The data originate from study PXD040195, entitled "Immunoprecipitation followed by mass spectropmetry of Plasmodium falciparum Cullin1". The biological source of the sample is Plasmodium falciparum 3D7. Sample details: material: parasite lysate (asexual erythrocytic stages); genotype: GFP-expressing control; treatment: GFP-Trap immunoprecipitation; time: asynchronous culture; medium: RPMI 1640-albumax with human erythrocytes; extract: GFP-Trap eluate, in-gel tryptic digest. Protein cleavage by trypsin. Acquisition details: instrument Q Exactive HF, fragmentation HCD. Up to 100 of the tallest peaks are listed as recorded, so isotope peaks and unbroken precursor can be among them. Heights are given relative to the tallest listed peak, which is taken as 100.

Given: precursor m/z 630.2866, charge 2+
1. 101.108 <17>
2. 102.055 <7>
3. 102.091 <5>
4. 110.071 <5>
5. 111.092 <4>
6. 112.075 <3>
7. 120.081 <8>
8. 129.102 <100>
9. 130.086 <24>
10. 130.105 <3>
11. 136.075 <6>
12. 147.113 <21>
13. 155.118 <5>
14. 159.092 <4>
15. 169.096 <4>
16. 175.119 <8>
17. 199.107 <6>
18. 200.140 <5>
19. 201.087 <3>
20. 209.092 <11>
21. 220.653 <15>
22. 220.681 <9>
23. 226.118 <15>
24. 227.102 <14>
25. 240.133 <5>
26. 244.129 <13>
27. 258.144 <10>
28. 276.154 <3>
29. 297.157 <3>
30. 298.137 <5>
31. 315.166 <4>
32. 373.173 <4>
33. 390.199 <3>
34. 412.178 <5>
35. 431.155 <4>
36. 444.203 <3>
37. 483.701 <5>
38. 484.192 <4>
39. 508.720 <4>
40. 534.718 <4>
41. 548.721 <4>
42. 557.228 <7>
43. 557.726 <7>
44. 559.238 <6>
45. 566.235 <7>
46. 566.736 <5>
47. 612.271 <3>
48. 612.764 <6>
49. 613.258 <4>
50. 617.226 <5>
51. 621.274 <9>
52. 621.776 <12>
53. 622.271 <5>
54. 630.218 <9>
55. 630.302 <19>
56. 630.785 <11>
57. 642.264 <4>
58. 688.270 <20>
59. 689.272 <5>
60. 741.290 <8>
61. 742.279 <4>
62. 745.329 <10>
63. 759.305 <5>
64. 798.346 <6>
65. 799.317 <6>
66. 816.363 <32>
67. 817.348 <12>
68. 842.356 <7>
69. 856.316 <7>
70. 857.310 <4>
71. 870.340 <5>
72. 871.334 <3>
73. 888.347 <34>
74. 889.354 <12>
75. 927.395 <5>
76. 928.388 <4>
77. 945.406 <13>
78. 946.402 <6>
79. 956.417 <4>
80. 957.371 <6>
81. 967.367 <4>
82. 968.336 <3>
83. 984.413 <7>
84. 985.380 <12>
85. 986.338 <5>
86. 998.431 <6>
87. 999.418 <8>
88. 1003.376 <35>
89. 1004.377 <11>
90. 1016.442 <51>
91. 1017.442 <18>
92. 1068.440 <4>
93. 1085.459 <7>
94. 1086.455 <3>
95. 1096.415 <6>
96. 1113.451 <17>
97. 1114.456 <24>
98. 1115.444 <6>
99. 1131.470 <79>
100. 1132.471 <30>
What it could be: unidentified
Observed mass: 1258.559 Da